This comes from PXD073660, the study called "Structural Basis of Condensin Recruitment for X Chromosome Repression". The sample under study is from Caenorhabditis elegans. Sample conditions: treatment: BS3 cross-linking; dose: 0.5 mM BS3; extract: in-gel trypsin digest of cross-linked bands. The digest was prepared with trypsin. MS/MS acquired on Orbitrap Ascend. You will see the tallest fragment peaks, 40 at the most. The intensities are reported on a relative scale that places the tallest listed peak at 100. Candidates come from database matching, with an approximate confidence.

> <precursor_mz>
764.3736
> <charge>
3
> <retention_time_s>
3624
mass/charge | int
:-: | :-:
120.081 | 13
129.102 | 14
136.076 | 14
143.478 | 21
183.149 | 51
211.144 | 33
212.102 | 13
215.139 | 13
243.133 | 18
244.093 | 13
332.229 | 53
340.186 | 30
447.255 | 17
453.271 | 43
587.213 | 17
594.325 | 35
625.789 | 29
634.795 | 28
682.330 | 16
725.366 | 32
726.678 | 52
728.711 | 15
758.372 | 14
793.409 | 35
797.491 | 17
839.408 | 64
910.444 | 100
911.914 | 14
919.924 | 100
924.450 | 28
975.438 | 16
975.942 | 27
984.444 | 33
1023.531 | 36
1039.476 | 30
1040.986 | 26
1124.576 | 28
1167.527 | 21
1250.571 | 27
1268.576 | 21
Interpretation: LPIEPNEMDQTLANMFDK(cam)K - 70%
Neutral mass: 2290.099 Da
Fragment annotation:
332.229 y2
447.255 y3
594.325 y4
725.366 y5
839.408 y6
910.444 y7
1023.531 y8
1124.576 y9
919.924 y15 2+
984.444 y16 2+
1040.986 y17 2+
726.678 y18 3+
211.144 b2
453.271 b4
793.409 b7
924.450 b8
1039.476 b9
1167.527 b10
1268.576 b11
129.102 y1-H2O
975.438 y16-H2O 2+
1250.571 b11-H2O
183.149 a2
758.372 parent-H2O 3+
212.102 PN internal
215.139 TL internal
243.133 IE internal
244.093 NE internal
340.186 PIE internal
587.213 PNEMD internal
120.081 immonium F
975.942 y16-H2O 2+ isotope